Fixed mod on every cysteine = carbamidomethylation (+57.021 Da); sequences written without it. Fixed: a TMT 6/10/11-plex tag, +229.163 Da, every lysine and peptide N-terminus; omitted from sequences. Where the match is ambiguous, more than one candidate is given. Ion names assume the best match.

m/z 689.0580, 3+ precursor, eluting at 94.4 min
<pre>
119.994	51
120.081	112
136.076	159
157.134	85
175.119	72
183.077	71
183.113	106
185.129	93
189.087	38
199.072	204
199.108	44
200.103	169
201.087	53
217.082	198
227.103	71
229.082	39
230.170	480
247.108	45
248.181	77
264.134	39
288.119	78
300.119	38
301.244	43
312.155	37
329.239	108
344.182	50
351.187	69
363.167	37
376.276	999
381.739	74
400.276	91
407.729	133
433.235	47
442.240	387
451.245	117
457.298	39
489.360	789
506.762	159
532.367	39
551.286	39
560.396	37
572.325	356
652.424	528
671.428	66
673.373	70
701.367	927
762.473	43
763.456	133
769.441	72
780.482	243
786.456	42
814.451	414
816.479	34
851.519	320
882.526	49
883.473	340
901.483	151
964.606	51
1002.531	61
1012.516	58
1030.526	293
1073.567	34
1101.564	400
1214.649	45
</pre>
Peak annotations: 376.276 y1, 489.360 y2, 652.424 y3, 780.482 y4, 851.519 y5, 964.606 y6, 329.239 b1, 400.276 b2, 457.298 b3, 572.325 b4, 701.367 b5, 814.451 b6, 901.483 b7, 1030.526 b8, 1101.564 b9, 1214.649 b10, 762.473 y4-H2O, 763.456 y4-NH3, 883.473 b7-H2O, 1012.516 b8-H2O, 301.244 a1, 673.373 a5, 786.456 a6, 1002.531 a8, 1073.567 a9, 157.134 internal-AI-CO, 183.077 internal-EA-H2O, 185.129 internal-AI, 189.087 internal-SE-CO, 199.072 internal-SE-H2O, 200.103 internal-AQ, 201.087 internal-EA, 217.082 internal-SE, 288.119 internal-SEA, 363.167 internal-AQY, 136.076 immonium Y, 230.170 cleaved tag
Best match: VAGDELSEAIAQYLK (confidence 0.99)
Modified residues: only the fixed ones | Formula: C87[13C]8H155N19[15N]2O29 | Mass error: +0.6 ppm | Matched intensity: 80% | Cleavages seen: 14 of 14 | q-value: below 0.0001 | From protein: Cell shape-determining protein MreB (mreB, Q31RI7) | Position in protein: 183-197 | Protein's organism: Synechococcus elongatus | Residues whose order the peaks leave open: none

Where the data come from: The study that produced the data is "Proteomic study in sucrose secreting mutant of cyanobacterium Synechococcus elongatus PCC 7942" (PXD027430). organism=Synechococcus elongatus PCC 7942 = FACHB-805. Digest: trypsin. Spectra were acquired on Q Exactive HF.